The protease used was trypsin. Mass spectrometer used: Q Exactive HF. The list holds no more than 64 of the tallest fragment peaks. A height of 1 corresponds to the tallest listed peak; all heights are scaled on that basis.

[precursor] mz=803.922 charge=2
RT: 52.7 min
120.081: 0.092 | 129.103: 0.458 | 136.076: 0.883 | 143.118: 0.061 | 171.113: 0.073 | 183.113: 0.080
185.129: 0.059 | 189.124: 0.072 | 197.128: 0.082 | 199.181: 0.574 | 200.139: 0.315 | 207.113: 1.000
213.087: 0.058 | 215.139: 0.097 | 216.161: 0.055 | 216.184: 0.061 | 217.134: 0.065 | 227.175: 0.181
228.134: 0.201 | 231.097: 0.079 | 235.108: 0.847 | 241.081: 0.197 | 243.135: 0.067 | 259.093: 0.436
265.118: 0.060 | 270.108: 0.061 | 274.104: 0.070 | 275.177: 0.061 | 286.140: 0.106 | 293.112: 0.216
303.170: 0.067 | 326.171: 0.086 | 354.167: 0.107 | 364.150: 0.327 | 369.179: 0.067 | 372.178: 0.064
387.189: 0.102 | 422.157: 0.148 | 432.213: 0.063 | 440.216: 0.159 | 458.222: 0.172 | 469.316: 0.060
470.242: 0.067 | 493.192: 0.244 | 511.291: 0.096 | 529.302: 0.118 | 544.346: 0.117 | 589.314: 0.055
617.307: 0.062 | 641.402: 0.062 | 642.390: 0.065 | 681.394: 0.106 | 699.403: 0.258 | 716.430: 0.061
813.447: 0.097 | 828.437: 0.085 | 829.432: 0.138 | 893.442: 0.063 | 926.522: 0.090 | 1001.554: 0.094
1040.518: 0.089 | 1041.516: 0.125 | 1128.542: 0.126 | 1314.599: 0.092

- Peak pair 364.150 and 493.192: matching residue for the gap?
  The interval measures 129.042 and matches glutamate (E), residue mass 129.043.

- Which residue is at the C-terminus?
  G, that is, glycine.

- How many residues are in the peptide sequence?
  15 amino acid residues.

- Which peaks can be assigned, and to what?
  m/z 189.12: y2
m/z 303.17: y3
m/z 544.35: y5
m/z 716.43: y7
m/z 1001.55: y10
m/z 235.11: b2
m/z 364.15: b3
m/z 493.19: b4
m/z 171.11: y2-H2O
m/z 286.14: y3-NH3
m/z 699.40: y7-NH3
m/z 813.45: y8-H2O
m/z 926.52: y9-H2O
m/z 207.11: a2
m/z 200.14: int(AK)
m/z 215.14: int(EI-CO)
m/z 228.13: int(IN)
m/z 231.10: int(EE-CO)
m/z 241.08: int(EE-H2O)
m/z 243.14: int(EI)
m/z 259.09: int(EE)
m/z 265.12: int(YE-CO)
m/z 293.11: int(YE)
m/z 354.17: int(EEI-H2O)
m/z 372.18: int(EEI)
m/z 387.19: int(GLDT)
m/z 422.16: int(YEE)
m/z 469.32: int(KINL)
m/z 136.08: Y immonium

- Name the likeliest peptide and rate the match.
  * AYEEIGLDTAKINLG, 99%